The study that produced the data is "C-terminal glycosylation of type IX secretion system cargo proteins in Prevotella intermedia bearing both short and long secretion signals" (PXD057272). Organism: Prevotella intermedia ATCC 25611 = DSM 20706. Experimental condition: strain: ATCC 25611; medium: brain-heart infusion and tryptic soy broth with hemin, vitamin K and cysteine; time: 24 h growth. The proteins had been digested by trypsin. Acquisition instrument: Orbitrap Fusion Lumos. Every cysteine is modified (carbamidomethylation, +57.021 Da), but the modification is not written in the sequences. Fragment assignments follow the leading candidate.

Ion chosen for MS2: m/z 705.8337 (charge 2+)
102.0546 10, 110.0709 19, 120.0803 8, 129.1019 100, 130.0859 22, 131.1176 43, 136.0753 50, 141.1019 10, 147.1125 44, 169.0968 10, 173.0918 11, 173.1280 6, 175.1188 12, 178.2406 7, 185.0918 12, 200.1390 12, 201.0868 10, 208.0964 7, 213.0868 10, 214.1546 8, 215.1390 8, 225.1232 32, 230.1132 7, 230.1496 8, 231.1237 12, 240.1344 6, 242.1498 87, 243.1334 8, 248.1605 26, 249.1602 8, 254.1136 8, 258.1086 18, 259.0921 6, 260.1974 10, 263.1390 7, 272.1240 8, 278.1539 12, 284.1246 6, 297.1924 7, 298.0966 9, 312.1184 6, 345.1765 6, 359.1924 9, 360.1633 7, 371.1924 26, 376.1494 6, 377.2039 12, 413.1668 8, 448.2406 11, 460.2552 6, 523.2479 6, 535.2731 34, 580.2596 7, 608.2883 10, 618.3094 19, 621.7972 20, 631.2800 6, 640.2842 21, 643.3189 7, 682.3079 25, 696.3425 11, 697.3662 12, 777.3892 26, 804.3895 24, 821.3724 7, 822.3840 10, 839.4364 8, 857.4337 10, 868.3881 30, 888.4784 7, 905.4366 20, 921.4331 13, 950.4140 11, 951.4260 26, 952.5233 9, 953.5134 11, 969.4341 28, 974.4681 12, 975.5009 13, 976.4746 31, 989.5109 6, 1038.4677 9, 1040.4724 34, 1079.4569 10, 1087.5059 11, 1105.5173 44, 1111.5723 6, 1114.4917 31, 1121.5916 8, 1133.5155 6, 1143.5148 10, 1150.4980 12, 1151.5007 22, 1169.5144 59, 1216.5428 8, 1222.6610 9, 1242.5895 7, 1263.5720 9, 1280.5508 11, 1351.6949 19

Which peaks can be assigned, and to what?
147.11 (y1) | 248.16 (y2) | 377.20 (y3) | 448.24 (y4) | 535.27 (y5) | 682.31 (y6) | 868.39 (y7) | 969.43 (y8) | 1040.47 (y9) | 1169.51 (y10) | 242.15 (b2) | 371.19 (b3) | 129.10 (y1-18) | 130.09 (y1-17) | 230.15 (y2-18) | 359.19 (y3-18) | 618.31 (y6-64) | 804.39 (y7-64) | 905.44 (y8-64) | 951.43 (y8-18) | 1105.52 (y10-64) | 1151.50 (y10-18) | 1280.55 (y11-17) | 640.28 (y11-18(2+)) | 225.12 (b2-17) | 214.15 (a2) | 102.05 (imm(E))

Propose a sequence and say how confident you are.
IQEATWM(ox)SAETK, probability 99%
Further peaks fit a co-eluting peptide: RYNMNAAEEALK [z=2] - 260.20 (y2) | 821.37 (b7) | 950.41 (b8) | 976.47 (y9) | 1079.46 (b9) | 1150.50 (b10) | 1263.57 (b11)